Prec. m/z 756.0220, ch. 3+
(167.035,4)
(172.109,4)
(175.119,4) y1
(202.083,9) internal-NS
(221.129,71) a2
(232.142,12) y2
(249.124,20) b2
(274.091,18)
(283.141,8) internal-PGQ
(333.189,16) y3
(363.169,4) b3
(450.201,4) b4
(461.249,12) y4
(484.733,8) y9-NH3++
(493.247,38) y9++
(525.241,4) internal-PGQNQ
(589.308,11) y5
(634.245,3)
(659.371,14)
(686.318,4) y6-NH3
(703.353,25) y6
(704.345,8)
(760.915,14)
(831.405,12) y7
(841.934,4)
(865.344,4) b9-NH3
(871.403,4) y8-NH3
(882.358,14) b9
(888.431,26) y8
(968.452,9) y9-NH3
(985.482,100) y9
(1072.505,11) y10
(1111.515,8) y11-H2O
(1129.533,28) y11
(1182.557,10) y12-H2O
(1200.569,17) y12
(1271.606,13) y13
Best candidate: TFNSSSSNGLAAGSPGQNQQTGR (high, 99%)
PTMs: none; Error: +3.2 ppm; Explained intensity: 88%; Backbone bonds with an ion: 17 of 22; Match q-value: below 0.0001; Protein: RNA helicase (BN1205_067220, B9PMM2); Residues: 77-99; Precursor neutral mass: 2265.044 Da; Order taken from the database: T1-F2, S5-G9

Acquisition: Species sampled: Toxoplasma gondii RH. Experimental condition: strain: RH; material: tachyzoites (purified from human foreskin fibroblasts); treatment: biotin 160 µM; time: 18 h; medium: D10 medium on human foreskin fibroblasts; extract: streptavidin pull-down of biotinylated proteins, on-bead trypsin digest. The digestion used trypsin. The instrument used was Q Exactive.